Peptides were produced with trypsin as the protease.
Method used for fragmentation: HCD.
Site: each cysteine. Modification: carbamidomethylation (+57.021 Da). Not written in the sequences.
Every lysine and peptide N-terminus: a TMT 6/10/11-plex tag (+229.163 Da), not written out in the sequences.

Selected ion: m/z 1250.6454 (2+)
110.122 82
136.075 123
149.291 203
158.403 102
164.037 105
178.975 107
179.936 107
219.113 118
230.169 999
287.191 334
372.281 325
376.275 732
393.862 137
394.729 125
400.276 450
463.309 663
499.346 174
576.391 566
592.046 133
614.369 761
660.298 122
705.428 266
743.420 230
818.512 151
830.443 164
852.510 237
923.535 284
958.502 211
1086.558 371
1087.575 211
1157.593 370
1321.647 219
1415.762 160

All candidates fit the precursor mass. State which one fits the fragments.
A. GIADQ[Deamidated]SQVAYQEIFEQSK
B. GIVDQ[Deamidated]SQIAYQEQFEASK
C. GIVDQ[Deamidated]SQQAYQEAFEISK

Option C: GIVDQ[Deamidated]SQQAYQEAFEISK. The matched b and y ions number 4 for A, 9 for B and 15 for C.

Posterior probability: 0.99
Ion assignments: immonium Y at 136.075; internal-AF at 219.113; intact tag at 230.169; b1 at 287.191; a2 at 372.281; y1 at 376.275; b2 at 400.276; y2 at 463.309; b3 at 499.346; y3 at 576.391; b4 at 614.369; y4 at 705.428; b5 at 743.420; b6 at 830.443; y5 at 852.510; y6 at 923.535; b7 at 958.502; b8 at 1086.558; b9 at 1157.593